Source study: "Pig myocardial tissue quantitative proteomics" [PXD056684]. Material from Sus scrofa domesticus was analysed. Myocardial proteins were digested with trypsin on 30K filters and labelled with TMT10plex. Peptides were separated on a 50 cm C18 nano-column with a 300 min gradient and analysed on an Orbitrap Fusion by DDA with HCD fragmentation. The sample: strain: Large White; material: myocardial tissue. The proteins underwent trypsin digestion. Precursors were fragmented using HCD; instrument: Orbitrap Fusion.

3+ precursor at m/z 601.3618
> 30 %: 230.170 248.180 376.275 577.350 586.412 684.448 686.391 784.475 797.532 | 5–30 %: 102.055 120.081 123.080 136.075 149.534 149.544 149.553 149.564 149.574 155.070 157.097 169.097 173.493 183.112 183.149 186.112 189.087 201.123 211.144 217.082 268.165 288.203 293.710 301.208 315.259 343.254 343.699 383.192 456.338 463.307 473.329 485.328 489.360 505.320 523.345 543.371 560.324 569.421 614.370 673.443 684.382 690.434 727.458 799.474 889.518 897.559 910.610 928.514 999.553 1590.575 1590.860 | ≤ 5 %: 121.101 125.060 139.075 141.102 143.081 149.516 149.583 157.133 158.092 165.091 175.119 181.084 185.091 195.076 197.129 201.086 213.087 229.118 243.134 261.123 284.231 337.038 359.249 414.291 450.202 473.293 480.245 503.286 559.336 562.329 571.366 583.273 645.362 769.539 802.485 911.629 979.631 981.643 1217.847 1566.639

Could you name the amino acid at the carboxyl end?
Residue: lysine (K).

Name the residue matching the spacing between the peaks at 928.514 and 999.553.
The distance between the peaks is 71.039, which fits the residue mass of alanine (A), 71.037.

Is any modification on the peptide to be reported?
Yes. On the peptide: a TMT 6/10/11-plex tag on the N-terminus, succinylation on K2 and a TMT 6/10/11-plex tag on K11.

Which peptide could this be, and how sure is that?
#1 (+229.16)-LK(+100.02)DLEALLNSK(+229.16) (fairly confident)

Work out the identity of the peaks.
376.275: y1+; 230.170: cleaved tag; 686.391: b3+; 577.350: y3+; 690.434: y4+; 999.553: b6+; 343.254: b1+; 463.307: y2+; 928.514: b5+; 343.699: b3++; 560.324: y3-NH3+; 543.371: a2+; 102.055: imm. E; 799.474: b4+; 315.259: a1+; 571.366: b2+; 559.336: y3-H2O+; 359.249: y1-NH3+